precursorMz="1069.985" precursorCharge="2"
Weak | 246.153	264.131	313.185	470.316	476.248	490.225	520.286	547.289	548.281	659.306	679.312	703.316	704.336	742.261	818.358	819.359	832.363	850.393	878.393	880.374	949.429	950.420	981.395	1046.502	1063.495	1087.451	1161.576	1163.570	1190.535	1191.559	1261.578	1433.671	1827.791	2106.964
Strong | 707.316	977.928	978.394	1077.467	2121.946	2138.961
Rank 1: ALQYAC[Carbamidomethyl]GNALVC[Carbamidomethyl]DNVEDAR [0.99]
Backbone bonds with an ion: 12 of 18
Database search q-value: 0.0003
Precursor neutral mass: 2137.955 Da
Residues whose order the peaks leave open: A1-L2, G7-N8, D13-V15, E16-D17, A18-R19
Explained peaks: y2 (246.153), b3 (313.185), b4 (476.248), y4 (490.225), b5 (547.289), y12-H2O^2 (679.312), b6 (707.316), y7 (818.358), y15^2 (832.363), a8 (850.393), b8 (878.393), b9 (949.429), y17^2 (977.928), y8 (978.394), y9 (1077.467), b11 (1161.576), y10 (1190.535), y11 (1261.578), p (2138.961)

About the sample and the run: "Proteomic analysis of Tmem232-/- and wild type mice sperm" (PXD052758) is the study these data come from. The sample comes from Mus musculus. Sample conditions: material: sperm from caudal epididymis; time: 8 weeks old; multiplexed genotypes: Tmem232 knockout and wild type. Proteolytic enzyme: trypsin. The experiment used timsTOF Pro as its mass spectrometer. Fragments with a clear isotope pattern were recalculated as singly charged ions.